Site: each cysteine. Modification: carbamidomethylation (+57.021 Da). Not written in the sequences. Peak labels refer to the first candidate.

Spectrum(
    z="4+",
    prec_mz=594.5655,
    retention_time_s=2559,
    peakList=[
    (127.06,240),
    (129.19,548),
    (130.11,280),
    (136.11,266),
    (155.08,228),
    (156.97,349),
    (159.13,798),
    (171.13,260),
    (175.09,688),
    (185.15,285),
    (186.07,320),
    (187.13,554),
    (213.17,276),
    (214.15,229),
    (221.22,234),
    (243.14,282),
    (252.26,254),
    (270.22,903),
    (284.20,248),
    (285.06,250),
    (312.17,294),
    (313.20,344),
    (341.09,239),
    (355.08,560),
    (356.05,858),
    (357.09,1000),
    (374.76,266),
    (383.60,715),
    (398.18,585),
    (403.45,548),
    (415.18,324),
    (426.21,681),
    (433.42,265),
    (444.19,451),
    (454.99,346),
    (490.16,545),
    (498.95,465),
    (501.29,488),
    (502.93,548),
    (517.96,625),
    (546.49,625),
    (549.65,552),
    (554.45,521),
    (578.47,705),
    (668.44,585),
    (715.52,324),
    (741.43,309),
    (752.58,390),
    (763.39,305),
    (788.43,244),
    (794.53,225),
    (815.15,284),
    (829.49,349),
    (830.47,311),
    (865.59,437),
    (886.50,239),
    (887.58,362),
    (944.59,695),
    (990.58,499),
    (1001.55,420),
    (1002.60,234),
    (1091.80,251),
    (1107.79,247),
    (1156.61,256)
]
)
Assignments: y1 +R 175.09, y2 +H 312.17, y3 +N 426.21, y5 +EL 668.44, y6 +M(+15.99) 815.15, y7 +A 886.50, y8 +D 1001.55, y10++ +GP 578.47, b3 +LKR 398.18, b5++ +PW 341.09, b6 +L 794.53, b7 +A 865.59, b7++ 433.42, b9 +NQ 1107.79, b9++ 554.45, imm. W 159.13, y8 isotope 1002.60
Assignment: LKRPWLANQIGPDAM(+15.99)ELNHR
How sure: very strong
Calculated monoisotopic mass: 2374.2328 Da
Bonds covered: 13 of 19
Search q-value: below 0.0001
Source protein: Glycolate oxidase FAD-linked subunit (MSMEI_4909, I7FRG0)
Position in protein: 419-438
Observed mass: 2374.233 Da
Order not shown by the fragments: L1-R3, P4-W5, N8-Q9, G11-P12, E16-L17

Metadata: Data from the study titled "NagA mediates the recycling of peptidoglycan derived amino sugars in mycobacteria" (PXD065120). Biological source: Mycolicibacterium smegmatis. The sample: material: whole cells; medium: Middlebrook 7H9; time: mid-exponential phase (OD600 0.8); genotype: wild type. Peptides were generated by digestion with trypsin. Acquisition was done on Orbitrap Fusion. Fragment masses are of low resolution, good to about 0.5 m/z.